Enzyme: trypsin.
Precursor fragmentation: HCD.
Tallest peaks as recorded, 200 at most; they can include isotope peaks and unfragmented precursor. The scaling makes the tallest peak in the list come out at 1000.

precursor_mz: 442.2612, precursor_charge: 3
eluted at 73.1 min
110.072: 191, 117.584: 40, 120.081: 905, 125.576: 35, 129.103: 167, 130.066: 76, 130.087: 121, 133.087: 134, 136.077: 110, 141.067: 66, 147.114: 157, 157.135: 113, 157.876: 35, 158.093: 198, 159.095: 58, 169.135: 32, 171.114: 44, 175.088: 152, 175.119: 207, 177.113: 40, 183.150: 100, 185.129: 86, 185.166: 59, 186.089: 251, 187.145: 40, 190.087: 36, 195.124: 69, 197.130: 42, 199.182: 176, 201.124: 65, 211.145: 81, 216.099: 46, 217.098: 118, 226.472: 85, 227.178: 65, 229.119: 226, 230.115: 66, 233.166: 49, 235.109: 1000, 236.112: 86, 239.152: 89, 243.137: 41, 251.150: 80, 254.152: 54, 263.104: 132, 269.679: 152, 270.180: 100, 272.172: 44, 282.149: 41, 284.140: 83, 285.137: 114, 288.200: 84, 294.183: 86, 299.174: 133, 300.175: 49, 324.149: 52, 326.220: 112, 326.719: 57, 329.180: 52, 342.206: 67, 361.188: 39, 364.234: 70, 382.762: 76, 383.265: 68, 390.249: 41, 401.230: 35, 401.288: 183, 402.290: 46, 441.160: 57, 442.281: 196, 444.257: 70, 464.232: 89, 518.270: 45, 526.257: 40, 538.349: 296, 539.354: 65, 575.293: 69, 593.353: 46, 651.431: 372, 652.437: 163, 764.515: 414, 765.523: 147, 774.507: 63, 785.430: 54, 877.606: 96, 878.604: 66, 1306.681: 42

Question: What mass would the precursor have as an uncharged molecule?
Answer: The calculation (m/z − 1.00728) × 3 returns 1323.762 Da.

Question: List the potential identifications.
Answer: DFNAIILHLLR
Probability correct: 99%
Alternative assignments: none found

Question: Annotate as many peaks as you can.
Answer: 175.119 is y1 +R, 288.200 is y2 +L, 401.288 is y3 +L, 538.349 is y4 +H, 269.679 is y4 2+, 651.431 is y5 +L, 326.220 is y5 2+, 764.515 is y6 +I, 382.762 is y6 2+, 877.606 is y7 +I, 263.104 is b2 +DF, 158.093 is y1-NH3, 235.109 is a2, 157.135 is int(AI-CO), 185.129 is int(AI), 186.089 is int(NA), 199.182 is int(II-CO), 227.178 is int(II), 251.150 is int(LH), 299.174 is int(NAI), 364.234 is int(ILH), 110.072 is immonium H, 120.081 is immonium F, 159.095 is y1-NH3 isotope, 236.112 is a2 isotope, 270.180 is y4 2+ isotope, 300.175 is int(NAI) isotope, 326.719 is y5 2+ isotope, 383.265 is y6 2+ isotope, 402.290 is y3 isotope, 539.354 is y4 isotope, 652.437 is y5 isotope, 765.523 is y6 isotope, 878.604 is y7 isotope

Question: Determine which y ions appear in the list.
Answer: y1, y2, y3, y4, y5, y6 and y7.

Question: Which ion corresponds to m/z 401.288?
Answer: The annotation at m/z 401.288 is y3, which stands for the last 3 residues (LLR), charge 1+.